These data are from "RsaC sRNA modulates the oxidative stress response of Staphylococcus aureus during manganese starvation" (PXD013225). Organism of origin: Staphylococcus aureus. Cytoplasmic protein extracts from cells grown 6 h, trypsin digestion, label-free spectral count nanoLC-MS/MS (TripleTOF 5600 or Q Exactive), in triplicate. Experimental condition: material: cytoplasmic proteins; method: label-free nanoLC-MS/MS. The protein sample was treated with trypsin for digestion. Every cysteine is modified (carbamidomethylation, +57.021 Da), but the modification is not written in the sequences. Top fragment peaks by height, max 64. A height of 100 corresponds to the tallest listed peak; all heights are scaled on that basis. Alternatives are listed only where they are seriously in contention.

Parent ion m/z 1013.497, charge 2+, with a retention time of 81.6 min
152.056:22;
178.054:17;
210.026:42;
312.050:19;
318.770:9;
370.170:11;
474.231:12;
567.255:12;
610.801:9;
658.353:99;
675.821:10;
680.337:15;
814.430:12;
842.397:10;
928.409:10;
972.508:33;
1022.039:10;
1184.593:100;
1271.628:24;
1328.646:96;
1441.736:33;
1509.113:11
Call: AGSGPSQLGSPDSAGVPESVAR
Confidence in the match: strong
Runners-up: none
Modified residues: none | Chemical formula: C83H136N26O33 | Bond coverage: 8 of 21 | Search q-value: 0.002 | Source protein: Glutamate-1-semialdehyde 2,1-aminomutase 2 (hemL2, Q99T15) | Organism: Staphylococcus aureus
Assigned peaks:
152.056:22 "none";
178.054:17 "none";
210.026:42 "none";
312.050:19 "none";
318.770:9 "none";
370.170:11 "b5";
474.231:12 "none";
567.255:12 "b7-H2O";
610.801:9 "none";
658.353:99 "y6";
675.821:10 "none";
680.337:15 "b8-H2O";
814.430:12 "y8";
842.397:10 "b10";
928.409:10 "none";
972.508:33 "y10";
1022.039:10 "none";
1184.593:100 "y12";
1271.628:24 "y13";
1328.646:96 "y14";
1441.736:33 "y15";
1509.113:11 "none"